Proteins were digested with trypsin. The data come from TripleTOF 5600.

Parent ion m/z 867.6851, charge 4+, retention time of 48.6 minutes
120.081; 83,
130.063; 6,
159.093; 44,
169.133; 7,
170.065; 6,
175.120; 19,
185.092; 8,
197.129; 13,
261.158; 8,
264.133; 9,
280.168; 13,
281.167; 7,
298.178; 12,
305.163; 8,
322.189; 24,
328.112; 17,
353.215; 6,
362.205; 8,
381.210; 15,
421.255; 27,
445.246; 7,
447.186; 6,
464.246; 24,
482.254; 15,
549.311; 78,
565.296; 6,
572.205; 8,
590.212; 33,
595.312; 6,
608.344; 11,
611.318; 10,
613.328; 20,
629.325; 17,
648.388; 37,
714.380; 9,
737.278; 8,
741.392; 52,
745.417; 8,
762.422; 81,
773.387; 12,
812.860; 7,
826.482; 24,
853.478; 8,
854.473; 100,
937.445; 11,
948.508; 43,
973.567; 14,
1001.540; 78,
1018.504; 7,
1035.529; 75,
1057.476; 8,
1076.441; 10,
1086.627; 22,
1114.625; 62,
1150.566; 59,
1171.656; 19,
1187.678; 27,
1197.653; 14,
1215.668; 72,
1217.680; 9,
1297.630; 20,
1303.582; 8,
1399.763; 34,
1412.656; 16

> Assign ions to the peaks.
y1 +R 175.120, y2 +F 322.189, y3 +V 421.255, y4 +Q 549.311, y5 +V 648.388, y6 +N 762.422, y7 +W 948.508, y8 +S 1035.529, y9 +D 1150.566, y10 +F 1297.630, y11 +D 1412.656, y13^2 +PD 812.860, b5 613.328, b6 +Q 741.392, b7 +I 854.473, b8 +F 1001.540, b9 +I 1114.625, b10 +T 1215.668, b10^2 608.344, b12 +PS 1399.763, y2-NH3 305.163, y8-NH3 1018.504, b5-H2O 595.312, b10-H2O 1197.653, a7 826.482, a9 1086.627, a10 1187.678, internal-PV-CO 169.133, internal-PS 185.092, internal-PV 197.129, internal-IF 261.158, internal-PVT 298.178, internal-PDD 328.112, internal-FIT 362.205, internal-PSPV 381.210, internal-PVTF 445.246, internal-PDDFD 590.212, internal-PSPVTF 629.325, immonium F 120.081, immonium W 159.093

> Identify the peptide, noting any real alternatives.
LRDLDQIFITPSPVTFPDDFDSWNVQVFR
Reliability: 99%

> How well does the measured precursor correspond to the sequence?
The expected m/z is 867.6872, making the error -2.4 ppm.

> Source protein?
Phospholipase D (E5676_scaffold655G001730, A0A5D3E0E7), residues 437 to 465.

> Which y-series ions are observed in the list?
y1, y2, y3, y4, y5, y6, y7, y8, y9, y10, y11 and y13.